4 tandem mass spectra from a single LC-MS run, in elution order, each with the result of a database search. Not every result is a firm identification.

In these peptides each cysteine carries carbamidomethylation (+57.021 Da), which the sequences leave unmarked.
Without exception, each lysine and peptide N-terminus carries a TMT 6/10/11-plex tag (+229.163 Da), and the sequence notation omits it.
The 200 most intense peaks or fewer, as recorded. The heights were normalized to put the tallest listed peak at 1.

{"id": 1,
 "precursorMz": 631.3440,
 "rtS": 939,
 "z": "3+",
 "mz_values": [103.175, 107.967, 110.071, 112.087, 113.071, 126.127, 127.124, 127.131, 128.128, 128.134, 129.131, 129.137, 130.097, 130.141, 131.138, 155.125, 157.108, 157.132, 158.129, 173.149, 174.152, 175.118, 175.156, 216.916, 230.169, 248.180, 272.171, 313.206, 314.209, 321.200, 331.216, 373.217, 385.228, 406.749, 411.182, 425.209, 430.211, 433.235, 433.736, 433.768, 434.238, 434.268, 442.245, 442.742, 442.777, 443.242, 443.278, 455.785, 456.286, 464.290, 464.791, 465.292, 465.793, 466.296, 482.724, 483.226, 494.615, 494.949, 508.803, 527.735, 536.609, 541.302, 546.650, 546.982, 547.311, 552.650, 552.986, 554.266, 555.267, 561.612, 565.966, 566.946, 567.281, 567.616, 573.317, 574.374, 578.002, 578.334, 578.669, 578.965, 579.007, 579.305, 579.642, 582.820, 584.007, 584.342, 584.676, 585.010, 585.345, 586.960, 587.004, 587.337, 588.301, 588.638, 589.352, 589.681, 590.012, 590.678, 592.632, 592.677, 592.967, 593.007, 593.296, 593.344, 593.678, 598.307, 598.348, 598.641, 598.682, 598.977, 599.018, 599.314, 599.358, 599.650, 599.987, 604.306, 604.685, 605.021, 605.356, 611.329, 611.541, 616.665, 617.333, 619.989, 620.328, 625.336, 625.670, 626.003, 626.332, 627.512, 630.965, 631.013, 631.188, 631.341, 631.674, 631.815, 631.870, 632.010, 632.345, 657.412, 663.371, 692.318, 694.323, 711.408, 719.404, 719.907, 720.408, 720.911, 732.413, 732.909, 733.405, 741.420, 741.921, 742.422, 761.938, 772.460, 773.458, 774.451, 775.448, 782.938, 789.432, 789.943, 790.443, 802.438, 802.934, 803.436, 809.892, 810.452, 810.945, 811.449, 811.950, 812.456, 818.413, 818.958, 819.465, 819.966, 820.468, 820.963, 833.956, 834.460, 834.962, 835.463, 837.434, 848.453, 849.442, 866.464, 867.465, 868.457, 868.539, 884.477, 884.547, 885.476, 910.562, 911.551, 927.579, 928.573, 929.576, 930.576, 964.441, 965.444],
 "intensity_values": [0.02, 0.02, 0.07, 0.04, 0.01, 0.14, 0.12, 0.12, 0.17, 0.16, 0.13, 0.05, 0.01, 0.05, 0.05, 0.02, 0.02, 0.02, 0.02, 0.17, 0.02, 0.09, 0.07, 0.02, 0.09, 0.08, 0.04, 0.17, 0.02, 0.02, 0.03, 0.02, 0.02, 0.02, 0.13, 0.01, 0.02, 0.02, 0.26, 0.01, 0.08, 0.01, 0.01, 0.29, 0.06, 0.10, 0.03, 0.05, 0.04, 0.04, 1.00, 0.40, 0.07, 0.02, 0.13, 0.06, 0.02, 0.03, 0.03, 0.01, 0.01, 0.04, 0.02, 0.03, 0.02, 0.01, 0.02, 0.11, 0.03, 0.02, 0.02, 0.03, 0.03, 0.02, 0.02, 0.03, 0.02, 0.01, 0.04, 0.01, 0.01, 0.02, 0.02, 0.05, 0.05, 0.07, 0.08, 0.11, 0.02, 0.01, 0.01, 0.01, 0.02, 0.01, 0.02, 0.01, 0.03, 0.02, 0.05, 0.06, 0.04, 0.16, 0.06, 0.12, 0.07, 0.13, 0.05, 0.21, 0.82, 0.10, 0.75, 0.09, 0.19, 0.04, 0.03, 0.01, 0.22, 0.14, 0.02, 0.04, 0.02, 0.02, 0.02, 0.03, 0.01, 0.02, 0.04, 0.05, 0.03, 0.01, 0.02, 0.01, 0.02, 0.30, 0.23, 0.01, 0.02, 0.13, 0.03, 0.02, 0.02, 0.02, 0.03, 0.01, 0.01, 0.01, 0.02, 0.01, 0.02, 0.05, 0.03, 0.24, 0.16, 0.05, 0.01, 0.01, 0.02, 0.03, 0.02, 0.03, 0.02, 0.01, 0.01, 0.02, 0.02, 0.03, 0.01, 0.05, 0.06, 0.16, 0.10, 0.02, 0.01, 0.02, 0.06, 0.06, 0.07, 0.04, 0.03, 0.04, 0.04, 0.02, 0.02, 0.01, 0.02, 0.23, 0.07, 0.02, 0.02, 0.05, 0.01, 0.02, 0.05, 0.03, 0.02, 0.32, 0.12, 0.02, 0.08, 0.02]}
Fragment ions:
m/z 175.12: y1 +R
m/z 272.17: y2 +P
m/z 373.22: y3 +T
m/z 928.57: y6 +PTK
m/z 464.79: y6^2
m/z 741.42: y11^2
m/z 494.62: y11^3
m/z 411.18: b1 +T[+79.9663]
m/z 425.21: b5^2
m/z 964.44: b6 +D
m/z 482.72: b6^2
m/z 157.11: y1-H2O
m/z 910.56: y6-H2O
m/z 911.55: y6-NH3
m/z 455.79: y6-H2O^2
m/z 732.41: y11-H2O^2
m/z 732.91: y11-NH3^2
m/z 866.46: b6-H3PO4
m/z 433.74: b6-H3PO4^2
m/z 711.41: b9-H3PO4^2
m/z 761.94: b10-H3PO4^2
m/z 598.68: precursor-H3PO4^3
m/z 625.34: precursor-H2O^3
m/z 625.67: precursor-NH3^3
m/z 631.34: precursor^3
m/z 554.27: PGRQD internal
m/z 657.41: PTKT internal
m/z 112.09: immonium R-NH3
m/z 230.17: intact tag
m/z 126.13: reporter ion
m/z 127.12: reporter ion
m/z 127.13: reporter ion
m/z 128.13: reporter ion
m/z 128.13: reporter ion
m/z 129.13: reporter ion
m/z 129.14: reporter ion
m/z 130.14: reporter ion
m/z 131.14: reporter ion
m/z 434.24: b6-H3PO4^2+i
m/z 456.29: y6-H2O^2+i
m/z 465.29: y6^2+i
m/z 465.79: y6^2+2i
m/z 466.30: y6^2+3i
m/z 483.23: b6^2+i
m/z 494.95: y11^3+i
m/z 555.27: PGRQD internal+i
m/z 599.02: precursor-H3PO4^3+i
m/z 599.36: precursor-H3PO4^3+2i
m/z 626.00: precursor-NH3^3+i
m/z 626.33: precursor-NH3^3+2i
m/z 631.67: precursor^3+i
m/z 632.01: precursor^3+2i
m/z 632.35: precursor^3+3i
m/z 733.41: y11-NH3^2+i
m/z 741.92: y11^2+i
m/z 742.42: y11^2+2i
m/z 867.47: b6-H3PO4+i
m/z 929.58: y6+i
m/z 930.58: y6+2i
m/z 965.44: b6+i
Likeliest peptide: T[+79.9663]PGRQDPTKTPR
Estimated confidence: 90%
Elemental formula: C72[13C]8H137N22[15N]2O26P
Explained intensity: 58%
Taxon: Danio rerio

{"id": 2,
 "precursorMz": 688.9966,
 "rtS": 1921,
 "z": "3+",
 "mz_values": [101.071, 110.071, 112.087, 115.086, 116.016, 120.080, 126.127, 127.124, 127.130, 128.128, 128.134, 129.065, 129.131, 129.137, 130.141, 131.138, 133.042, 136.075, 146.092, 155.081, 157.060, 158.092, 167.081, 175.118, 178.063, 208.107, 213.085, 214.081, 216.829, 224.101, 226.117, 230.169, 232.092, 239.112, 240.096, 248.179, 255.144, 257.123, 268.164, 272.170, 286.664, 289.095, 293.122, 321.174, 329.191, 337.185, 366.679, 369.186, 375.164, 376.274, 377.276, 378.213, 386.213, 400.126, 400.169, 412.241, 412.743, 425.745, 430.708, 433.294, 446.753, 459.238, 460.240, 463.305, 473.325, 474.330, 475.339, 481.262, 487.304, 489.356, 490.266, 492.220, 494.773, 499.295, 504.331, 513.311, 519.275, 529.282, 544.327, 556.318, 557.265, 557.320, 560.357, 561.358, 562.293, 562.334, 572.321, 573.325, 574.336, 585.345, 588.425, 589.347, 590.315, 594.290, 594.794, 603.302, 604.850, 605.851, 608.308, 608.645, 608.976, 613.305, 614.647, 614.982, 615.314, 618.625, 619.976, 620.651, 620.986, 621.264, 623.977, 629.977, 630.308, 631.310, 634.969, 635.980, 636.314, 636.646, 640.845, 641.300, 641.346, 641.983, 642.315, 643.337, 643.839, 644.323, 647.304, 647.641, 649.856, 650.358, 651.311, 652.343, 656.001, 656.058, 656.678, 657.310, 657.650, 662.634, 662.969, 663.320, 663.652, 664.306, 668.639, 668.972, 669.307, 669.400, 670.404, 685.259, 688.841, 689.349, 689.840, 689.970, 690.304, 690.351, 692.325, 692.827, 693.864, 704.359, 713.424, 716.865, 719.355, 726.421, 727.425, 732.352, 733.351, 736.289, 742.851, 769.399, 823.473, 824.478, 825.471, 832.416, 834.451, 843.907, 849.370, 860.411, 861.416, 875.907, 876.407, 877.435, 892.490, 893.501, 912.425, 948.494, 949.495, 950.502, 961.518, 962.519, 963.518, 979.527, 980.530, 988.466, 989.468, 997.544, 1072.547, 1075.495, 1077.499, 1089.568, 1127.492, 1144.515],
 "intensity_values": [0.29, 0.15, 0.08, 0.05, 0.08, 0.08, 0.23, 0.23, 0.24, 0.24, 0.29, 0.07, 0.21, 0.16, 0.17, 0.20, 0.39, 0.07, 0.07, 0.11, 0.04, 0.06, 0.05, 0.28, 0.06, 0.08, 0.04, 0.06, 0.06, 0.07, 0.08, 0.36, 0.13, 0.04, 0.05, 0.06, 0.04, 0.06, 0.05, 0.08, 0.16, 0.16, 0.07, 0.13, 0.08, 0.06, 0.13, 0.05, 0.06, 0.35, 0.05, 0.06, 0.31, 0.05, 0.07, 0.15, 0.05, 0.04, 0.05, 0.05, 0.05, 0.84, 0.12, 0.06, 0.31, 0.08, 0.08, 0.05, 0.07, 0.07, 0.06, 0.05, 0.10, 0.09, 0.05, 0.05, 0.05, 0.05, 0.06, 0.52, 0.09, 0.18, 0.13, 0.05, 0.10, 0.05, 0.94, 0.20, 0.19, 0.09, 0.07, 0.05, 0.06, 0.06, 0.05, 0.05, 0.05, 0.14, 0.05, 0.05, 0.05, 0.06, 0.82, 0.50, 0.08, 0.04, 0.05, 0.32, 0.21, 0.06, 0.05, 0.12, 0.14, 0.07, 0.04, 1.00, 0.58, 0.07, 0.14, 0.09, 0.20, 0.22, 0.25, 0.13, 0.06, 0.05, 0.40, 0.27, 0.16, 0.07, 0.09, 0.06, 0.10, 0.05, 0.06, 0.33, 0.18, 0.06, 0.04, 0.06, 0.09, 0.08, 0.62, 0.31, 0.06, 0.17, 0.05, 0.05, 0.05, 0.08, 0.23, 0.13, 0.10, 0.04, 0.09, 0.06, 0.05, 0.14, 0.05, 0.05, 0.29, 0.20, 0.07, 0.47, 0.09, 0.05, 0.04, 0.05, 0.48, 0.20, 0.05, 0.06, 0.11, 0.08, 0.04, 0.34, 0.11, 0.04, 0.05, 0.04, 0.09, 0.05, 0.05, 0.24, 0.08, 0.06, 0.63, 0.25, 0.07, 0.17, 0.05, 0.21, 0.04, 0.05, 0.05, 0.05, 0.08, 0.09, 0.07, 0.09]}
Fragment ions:
m/z 175.12: y1 +R
m/z 272.17: y2 +P
m/z 329.19: y3 +G
m/z 386.21: y4 +G
m/z 499.30: y5 +I
m/z 556.32: y6 +G
m/z 669.40: y7 +L
m/z 726.42: y8 +G
m/z 823.47: y9 +P
m/z 412.24: y9^2
m/z 1077.50: y11 +SS[+79.9663]
m/z 459.24: b3 +GGD
m/z 572.32: b4 +I
m/z 732.35: b5 +C
m/z 860.41: b6 +Q
m/z 988.47: b7 +Q
m/z 1075.50: b8 +S
m/z 158.09: y1-NH3
m/z 255.14: y2-NH3
m/z 369.19: y4-NH3
m/z 892.49: y10-H3PO4
m/z 446.75: y10-H3PO4^2
m/z 979.53: y11-H3PO4
m/z 490.27: y11-H3PO4^2
m/z 1144.52: b9-H3PO4
m/z 544.33: a4
m/z 704.36: a5
m/z 832.42: a6
m/z 268.16: PGL internal
m/z 101.07: immonium Q
m/z 112.09: immonium R-NH3
m/z 133.04: immonium C(cam)
m/z 230.17: intact tag
m/z 126.13: reporter ion
m/z 127.12: reporter ion
m/z 127.13: reporter ion
m/z 128.13: reporter ion
m/z 128.13: reporter ion
m/z 129.13: reporter ion
m/z 129.14: reporter ion
m/z 130.14: reporter ion
m/z 131.14: reporter ion
m/z 412.74: y9^2+i
m/z 460.24: b3+i
m/z 557.32: y6+i
m/z 573.33: b4+i
m/z 670.40: y7+i
m/z 727.43: y8+i
m/z 733.35: b5+i
m/z 824.48: y9+i
m/z 861.42: b6+i
m/z 893.50: y10-H3PO4+i
m/z 980.53: y11-H3PO4+i
m/z 989.47: b7+i
Likeliest peptide: GGDICQQSS[+79.9663]PGLGIGGPR
Estimated confidence: 90%
Other contenders: GGDICQQS[+79.9663]SPGLGIGGPR (10%)
Too few site-determining ions to place the modification firmly.
Elemental formula: C79[13C]4H139N25[15N]O31PS
Explained intensity: 38%
Taxon: Danio rerio

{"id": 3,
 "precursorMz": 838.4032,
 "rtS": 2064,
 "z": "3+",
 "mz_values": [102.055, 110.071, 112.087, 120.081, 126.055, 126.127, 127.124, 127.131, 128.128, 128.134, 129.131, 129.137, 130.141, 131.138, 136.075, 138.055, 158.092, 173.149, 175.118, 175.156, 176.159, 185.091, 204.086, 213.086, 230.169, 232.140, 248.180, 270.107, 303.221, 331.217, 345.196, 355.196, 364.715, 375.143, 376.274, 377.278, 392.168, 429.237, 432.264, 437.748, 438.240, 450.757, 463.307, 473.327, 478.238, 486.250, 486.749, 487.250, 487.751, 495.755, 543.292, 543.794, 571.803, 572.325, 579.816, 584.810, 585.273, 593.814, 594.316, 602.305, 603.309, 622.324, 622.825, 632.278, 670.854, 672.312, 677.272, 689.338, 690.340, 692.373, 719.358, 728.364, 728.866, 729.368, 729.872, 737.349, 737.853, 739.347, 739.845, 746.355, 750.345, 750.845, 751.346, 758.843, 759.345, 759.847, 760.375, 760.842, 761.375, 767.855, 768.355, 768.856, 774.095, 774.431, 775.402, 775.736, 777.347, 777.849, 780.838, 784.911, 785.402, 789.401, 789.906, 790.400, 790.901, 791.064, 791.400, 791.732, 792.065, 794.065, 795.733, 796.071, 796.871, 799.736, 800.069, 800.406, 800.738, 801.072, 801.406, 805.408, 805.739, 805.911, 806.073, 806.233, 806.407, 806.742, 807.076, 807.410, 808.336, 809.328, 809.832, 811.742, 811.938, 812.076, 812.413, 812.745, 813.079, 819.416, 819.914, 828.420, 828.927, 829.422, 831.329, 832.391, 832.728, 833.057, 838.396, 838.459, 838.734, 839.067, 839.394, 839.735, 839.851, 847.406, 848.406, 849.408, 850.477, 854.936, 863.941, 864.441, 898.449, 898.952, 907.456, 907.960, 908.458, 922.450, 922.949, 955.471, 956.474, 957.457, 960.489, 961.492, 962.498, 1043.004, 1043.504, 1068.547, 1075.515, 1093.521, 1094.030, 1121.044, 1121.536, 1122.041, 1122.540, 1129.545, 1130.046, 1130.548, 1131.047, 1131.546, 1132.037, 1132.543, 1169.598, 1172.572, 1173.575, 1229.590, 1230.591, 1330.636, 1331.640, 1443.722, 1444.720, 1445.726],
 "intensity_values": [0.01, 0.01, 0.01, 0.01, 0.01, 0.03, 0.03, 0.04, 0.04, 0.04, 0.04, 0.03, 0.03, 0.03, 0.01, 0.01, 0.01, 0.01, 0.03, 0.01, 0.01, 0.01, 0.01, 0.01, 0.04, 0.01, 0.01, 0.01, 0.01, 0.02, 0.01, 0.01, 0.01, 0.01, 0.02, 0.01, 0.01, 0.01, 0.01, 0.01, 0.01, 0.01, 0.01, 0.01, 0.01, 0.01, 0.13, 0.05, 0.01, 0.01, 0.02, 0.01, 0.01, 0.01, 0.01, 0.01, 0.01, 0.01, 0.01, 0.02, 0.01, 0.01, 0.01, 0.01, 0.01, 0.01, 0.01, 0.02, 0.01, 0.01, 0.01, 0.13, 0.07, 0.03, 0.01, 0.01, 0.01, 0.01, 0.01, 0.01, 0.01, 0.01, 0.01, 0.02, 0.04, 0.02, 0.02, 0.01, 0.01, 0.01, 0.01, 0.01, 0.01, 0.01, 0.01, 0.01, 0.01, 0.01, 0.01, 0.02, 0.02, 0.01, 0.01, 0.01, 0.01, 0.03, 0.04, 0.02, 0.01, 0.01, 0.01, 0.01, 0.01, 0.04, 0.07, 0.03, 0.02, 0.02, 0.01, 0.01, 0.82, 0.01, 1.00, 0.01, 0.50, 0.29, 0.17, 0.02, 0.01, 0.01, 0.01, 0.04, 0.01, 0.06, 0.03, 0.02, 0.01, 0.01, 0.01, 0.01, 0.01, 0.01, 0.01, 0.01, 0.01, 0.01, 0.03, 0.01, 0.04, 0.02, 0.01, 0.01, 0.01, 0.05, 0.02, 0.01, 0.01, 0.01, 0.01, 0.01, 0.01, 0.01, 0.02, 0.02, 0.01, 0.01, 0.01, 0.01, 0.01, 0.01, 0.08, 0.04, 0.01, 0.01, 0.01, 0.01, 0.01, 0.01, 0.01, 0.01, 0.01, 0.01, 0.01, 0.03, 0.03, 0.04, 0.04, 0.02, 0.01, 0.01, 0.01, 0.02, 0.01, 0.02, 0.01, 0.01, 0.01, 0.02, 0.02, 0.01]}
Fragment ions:
m/z 175.12: y1 +R
m/z 232.14: y2 +G
m/z 392.17: y3 +C
m/z 602.31: y5 +PL
m/z 689.34: y6 +S
m/z 760.38: y7 +A
m/z 847.41: y8 +S
m/z 960.49: y9 +I
m/z 1075.52: y10 +D
m/z 1172.57: y11 +P
m/z 1229.59: y12 +G
m/z 1330.64: y13 +T
m/z 1443.72: y14 +L
m/z 922.45: y17^2 +RED
m/z 331.22: b1 +T
m/z 432.26: b2 +T
m/z 777.35: b12^2
m/z 158.09: y1-NH3
m/z 375.14: y3-NH3
m/z 672.31: y6-NH3
m/z 1043.00: y20-H3PO4^2
m/z 572.33: b4-H3PO4
m/z 364.72: b5-H3PO4^2
m/z 429.24: b6-H3PO4^2
m/z 486.75: b7-H3PO4^2
m/z 543.29: b8-H3PO4^2
m/z 593.81: b9-H3PO4^2
m/z 622.32: b10-H3PO4^2
m/z 670.85: b11-H3PO4^2
m/z 728.36: b12-H3PO4^2
m/z 768.36: b12-H2O^2
m/z 784.91: b13-H3PO4^2
m/z 828.42: b14-H3PO4^2
m/z 863.94: b15-H3PO4^2
m/z 907.46: b16-H3PO4^2
m/z 1121.04: b20-H3PO4^2
m/z 303.22: a1
m/z 805.74: precursor-H3PO4^3
m/z 832.39: precursor-H2O^3
m/z 832.73: precursor-NH3^3
m/z 838.40: precursor^3
m/z 185.09: SP internal
m/z 213.09: PD internal
m/z 270.11: GPD internal
m/z 102.06: immonium E
m/z 112.09: immonium R-NH3
m/z 230.17: intact tag
m/z 126.13: reporter ion
m/z 127.12: reporter ion
m/z 127.13: reporter ion
m/z 128.13: reporter ion
m/z 128.13: reporter ion
m/z 129.13: reporter ion
m/z 129.14: reporter ion
m/z 130.14: reporter ion
m/z 131.14: reporter ion
m/z 487.25: b7-H3PO4^2+i
m/z 487.75: b7-H3PO4^2+2i
m/z 543.79: b8-H3PO4^2+i
m/z 594.32: b9-H3PO4^2+i
m/z 603.31: y5+i
m/z 622.83: b10-H3PO4^2+i
m/z 690.34: y6+i
m/z 728.87: b12-H3PO4^2+i
m/z 729.37: b12-H3PO4^2+2i
m/z 729.87: b12-H3PO4^2+3i
m/z 761.38: y7+i
m/z 768.86: b12-H2O^2+i
m/z 777.85: b12^2+i
m/z 806.07: precursor-H3PO4^3+i
m/z 806.41: precursor-H3PO4^3+2i
m/z 806.74: precursor-H3PO4^3+3i
m/z 828.93: b14-H3PO4^2+i
m/z 829.42: b14-H3PO4^2+2i
m/z 833.06: precursor-NH3^3+i
m/z 838.73: precursor^3+i
m/z 839.07: precursor^3+2i
m/z 839.39: precursor^3+3i
m/z 848.41: y8+i
m/z 849.41: y8+2i
m/z 864.44: b15-H3PO4^2+i
m/z 907.96: b16-H3PO4^2+i
m/z 908.46: b16-H3PO4^2+2i
m/z 922.95: y17^2+i
m/z 961.49: y9+i
m/z 962.50: y9+2i
m/z 1043.50: y20-H3PO4^2+i
m/z 1121.54: b20-H3PO4^2+i
m/z 1122.04: b20-H3PO4^2+2i
m/z 1122.54: b20-H3PO4^2+3i
m/z 1173.58: y11+i
m/z 1230.59: y12+i
m/z 1331.64: y13+i
m/z 1444.72: y14+i
m/z 1445.73: y14+2i
Likeliest peptide: TTAS[+79.9663]REDLTGPDISASPLCGR
Estimated confidence: 60%
Other contenders: TT[+79.9663]ASREDLTGPDISASPLCGR (35%)
Too few site-determining ions to place the modification firmly.
Taxon: Danio rerio

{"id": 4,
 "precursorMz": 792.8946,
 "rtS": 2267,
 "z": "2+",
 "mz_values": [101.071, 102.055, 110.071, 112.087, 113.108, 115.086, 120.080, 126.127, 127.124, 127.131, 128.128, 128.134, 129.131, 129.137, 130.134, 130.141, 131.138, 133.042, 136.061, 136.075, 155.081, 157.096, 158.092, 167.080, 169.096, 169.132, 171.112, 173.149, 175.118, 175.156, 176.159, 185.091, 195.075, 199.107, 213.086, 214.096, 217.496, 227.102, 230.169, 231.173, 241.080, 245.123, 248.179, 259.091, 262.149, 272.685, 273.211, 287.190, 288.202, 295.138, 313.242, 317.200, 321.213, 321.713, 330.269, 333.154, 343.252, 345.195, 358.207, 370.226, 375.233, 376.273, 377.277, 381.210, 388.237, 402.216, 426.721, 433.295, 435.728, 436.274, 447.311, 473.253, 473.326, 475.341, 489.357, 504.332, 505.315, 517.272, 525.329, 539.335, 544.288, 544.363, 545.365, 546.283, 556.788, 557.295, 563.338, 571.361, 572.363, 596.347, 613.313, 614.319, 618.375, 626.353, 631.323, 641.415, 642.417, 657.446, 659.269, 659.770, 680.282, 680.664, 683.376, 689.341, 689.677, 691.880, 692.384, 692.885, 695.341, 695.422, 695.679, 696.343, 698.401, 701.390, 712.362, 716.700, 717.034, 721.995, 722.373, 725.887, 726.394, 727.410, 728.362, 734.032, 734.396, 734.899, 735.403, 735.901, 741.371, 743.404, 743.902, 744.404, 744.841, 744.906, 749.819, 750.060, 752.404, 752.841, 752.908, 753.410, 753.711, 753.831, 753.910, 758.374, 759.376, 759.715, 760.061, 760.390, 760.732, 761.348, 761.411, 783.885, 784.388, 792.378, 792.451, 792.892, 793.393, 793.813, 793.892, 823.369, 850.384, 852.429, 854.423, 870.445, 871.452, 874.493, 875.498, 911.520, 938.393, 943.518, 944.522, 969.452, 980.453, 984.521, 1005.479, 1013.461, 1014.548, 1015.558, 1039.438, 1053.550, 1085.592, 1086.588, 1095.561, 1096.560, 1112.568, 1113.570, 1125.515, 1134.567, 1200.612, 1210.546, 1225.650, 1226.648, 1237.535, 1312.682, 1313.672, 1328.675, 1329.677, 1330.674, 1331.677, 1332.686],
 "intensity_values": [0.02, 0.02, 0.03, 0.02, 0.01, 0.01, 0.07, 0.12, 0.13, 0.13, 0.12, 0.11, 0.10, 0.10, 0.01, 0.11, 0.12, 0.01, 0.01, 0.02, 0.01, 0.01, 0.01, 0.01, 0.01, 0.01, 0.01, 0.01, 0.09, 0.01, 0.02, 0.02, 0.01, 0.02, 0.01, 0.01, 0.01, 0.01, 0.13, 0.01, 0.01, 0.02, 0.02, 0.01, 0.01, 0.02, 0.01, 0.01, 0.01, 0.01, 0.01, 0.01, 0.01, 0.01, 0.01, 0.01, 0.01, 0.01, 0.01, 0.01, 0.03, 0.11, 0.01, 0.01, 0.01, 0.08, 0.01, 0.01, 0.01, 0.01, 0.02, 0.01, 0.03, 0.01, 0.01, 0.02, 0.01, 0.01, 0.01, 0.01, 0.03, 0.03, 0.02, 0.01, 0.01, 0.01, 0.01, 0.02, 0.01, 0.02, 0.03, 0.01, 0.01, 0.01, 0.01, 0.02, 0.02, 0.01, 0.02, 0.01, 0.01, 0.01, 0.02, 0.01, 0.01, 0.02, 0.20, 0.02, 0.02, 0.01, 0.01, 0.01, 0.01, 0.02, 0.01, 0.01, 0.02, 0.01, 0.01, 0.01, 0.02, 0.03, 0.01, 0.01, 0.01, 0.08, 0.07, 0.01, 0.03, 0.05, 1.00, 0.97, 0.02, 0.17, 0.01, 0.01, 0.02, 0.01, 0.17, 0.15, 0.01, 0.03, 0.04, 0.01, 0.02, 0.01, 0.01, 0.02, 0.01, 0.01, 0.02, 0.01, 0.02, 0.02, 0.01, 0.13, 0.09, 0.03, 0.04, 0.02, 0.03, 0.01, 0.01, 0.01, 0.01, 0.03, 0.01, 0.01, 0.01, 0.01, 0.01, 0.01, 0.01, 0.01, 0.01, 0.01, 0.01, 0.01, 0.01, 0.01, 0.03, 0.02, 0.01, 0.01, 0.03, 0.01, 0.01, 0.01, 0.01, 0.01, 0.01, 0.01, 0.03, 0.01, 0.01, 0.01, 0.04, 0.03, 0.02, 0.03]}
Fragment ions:
m/z 175.12: y1 +R
m/z 262.15: y2 +S
m/z 375.23: y3 +L
m/z 761.41: y7
m/z 381.21: y7^2
m/z 874.49: y8 +L
m/z 287.19: b1 +G
m/z 402.22: b2 +D
m/z 473.25: b3 +A
m/z 544.29: b4 +A
m/z 1210.55: b10
m/z 158.09: y1-NH3
m/z 245.12: y2-NH3
m/z 358.21: y3-NH3
m/z 743.40: y7-H2O
m/z 943.52: y9-H3PO4
m/z 1014.55: y10-H3PO4
m/z 1085.59: y11-H3PO4
m/z 1200.61: y12-H3PO4
m/z 613.31: b5-H3PO4
m/z 726.39: b6-H3PO4
m/z 870.45: b8-H3PO4
m/z 1112.57: b10-H3PO4
m/z 1225.65: b11-H3PO4
m/z 1312.68: b12-H3PO4
m/z 743.90: precursor-H3PO4^2
m/z 783.89: precursor-H2O^2
m/z 792.89: precursor^2
m/z 171.11: LG internal
m/z 102.06: immonium E
m/z 112.09: immonium R-NH3
m/z 230.17: intact tag
m/z 126.13: reporter ion
m/z 127.12: reporter ion
m/z 127.13: reporter ion
m/z 128.13: reporter ion
m/z 128.13: reporter ion
m/z 129.13: reporter ion
m/z 129.14: reporter ion
m/z 130.13: reporter ion
m/z 130.14: reporter ion
m/z 131.14: reporter ion
m/z 231.17: intact tag+i
m/z 614.32: b5-H3PO4+i
m/z 744.40: precursor-H3PO4^2+i
m/z 744.91: precursor-H3PO4^2+2i
m/z 793.39: precursor^2+i
m/z 793.89: precursor^2+2i
m/z 871.45: b8-H3PO4+i
m/z 875.50: y8+i
m/z 1015.56: y10-H3PO4+i
m/z 1086.59: y11-H3PO4+i
m/z 1113.57: b10-H3PO4+i
m/z 1226.65: b11-H3PO4+i
Likeliest peptide: GDAAS[+79.9663]LGSLELSR
Estimated confidence: 98%
Elemental formula: C60[13C]4H111N17[15N]O26P
Explained intensity: 61%
Taxon: Danio rerio

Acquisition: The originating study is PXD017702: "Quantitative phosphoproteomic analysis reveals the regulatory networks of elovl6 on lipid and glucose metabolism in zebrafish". Material from Danio rerio was analysed. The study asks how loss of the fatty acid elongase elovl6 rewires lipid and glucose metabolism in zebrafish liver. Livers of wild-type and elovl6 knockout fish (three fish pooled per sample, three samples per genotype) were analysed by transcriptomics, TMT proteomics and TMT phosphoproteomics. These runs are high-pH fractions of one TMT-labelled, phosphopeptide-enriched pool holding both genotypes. The sample: material: liver; extract: IMAC phosphopeptide enrichment; tmt mix: wild type and elovl6 knockout livers. Proteins were cut into peptides with trypsin. Instrument: Q Exactive Plus (fragmentation by HCD).